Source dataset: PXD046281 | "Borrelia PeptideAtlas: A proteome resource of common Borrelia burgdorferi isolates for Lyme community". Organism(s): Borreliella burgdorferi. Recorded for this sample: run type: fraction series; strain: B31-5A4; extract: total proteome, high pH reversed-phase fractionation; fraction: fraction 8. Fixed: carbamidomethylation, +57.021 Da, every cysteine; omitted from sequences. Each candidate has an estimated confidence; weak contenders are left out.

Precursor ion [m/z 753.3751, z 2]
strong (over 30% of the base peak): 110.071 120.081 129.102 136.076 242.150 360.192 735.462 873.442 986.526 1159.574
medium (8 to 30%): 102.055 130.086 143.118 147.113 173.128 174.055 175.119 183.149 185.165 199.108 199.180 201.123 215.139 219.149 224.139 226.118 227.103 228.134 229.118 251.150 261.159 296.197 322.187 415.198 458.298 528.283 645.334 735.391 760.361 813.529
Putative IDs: not identified
Observed mass: 1504.736 Da